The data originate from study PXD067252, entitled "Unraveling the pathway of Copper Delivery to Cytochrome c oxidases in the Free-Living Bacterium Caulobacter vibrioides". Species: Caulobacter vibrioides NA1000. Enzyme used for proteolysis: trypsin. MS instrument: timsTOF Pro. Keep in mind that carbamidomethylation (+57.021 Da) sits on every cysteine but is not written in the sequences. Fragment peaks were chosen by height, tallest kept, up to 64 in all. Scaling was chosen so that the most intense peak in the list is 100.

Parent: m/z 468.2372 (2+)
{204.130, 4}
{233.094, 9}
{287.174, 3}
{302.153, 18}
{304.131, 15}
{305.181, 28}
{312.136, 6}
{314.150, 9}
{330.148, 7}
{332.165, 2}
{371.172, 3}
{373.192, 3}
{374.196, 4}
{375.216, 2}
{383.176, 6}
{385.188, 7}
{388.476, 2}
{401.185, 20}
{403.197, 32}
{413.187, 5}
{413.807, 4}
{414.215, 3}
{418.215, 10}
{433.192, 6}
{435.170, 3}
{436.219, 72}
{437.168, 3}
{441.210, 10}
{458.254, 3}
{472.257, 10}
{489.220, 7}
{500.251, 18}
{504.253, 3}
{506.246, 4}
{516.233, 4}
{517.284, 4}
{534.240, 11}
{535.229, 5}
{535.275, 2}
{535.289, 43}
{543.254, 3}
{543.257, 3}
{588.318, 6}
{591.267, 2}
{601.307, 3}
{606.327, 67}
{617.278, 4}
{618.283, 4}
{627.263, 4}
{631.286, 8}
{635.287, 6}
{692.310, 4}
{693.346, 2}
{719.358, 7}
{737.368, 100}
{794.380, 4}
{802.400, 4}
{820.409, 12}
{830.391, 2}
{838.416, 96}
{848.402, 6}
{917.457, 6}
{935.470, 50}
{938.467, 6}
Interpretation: PTMAVMTGK
How sure: confident, 99%
Chemical formula: C39H70N10O12S2 | Calculated monoisotopic mass: 934.4616 Da | Mass error: -1.9 ppm | Matched intensity: 81% | Bonds covered: 6 of 8 | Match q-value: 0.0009 | Observed mass: 934.460 Da | Stretches of unproven order: T7-K9
Explained peaks: 737.368 is y7, 838.416 is y8, 436.219 is y4, 606.327 is y6, 935.470 is p, 535.289 is y5, 403.197 is TMAV internal, 305.181 is y3, 401.185 is b4, 500.251 is b5, 302.153 is a3, 304.131 is TMA internal, 820.409 is y8-H2O, 472.257 is a5, 418.215 is y4-H2O, 314.150 is VMT-H2O internal, 233.094 is TM internal, 631.286 is b6, 330.148 is b3, 719.358 is y7-H2O, 312.136 is b3-H2O, 588.318 is y6-H2O, 383.176 is b4-H2O, 433.192 is MAVM internal, 517.284 is y5-H2O, 373.192 is a4, 287.174 is y3-H2O, 332.165 is VMT internal